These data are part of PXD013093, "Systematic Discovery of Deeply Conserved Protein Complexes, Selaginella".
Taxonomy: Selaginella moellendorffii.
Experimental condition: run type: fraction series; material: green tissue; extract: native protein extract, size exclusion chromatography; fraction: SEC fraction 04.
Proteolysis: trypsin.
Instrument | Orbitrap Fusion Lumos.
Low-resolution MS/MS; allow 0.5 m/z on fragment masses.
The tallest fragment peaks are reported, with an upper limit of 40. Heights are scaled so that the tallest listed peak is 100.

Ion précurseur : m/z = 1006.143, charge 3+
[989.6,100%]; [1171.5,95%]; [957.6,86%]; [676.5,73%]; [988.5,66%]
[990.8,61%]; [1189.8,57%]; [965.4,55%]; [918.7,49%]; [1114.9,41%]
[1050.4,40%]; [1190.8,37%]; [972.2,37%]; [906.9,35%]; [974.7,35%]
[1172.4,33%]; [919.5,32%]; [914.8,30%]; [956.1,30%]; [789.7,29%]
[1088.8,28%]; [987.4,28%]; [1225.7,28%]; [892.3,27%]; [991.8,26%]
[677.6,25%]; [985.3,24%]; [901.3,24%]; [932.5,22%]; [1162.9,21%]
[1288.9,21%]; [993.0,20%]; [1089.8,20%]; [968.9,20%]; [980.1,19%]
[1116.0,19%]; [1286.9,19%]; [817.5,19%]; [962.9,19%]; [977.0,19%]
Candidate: RNDDEDAKEELYSYVTVAELPAEGFR
Estimated confidence: probable
Other possibilities: nothing close
PTMs: none
Theoretical neutral mass: 3015.4098 Da
Intensity explained: 52%
Bonds covered: 7 of 25
Protein: 60S ribosomal protein L31 (SELMODRAFT_138327, D8SF05)
Location: 85-110
Protein's organism: Selaginella moellendorffii
Annotation: 989.6 (y9); 1171.5 (b20^2); 676.5 (y6); 1189.8 (y11); 965.4 (b16^2); 918.7 (y8); 1114.9 (b19^2); 1050.4 (b18^2); 1190.8 (y11 isotope); 919.5 (y8 isotope); 914.8 (b15^2); 956.1 (b16-H2O^2); 789.7 (y7); 1088.8 (y10); 677.6 (y6 isotope); 1288.9 (y12); 1089.8 (y10 isotope)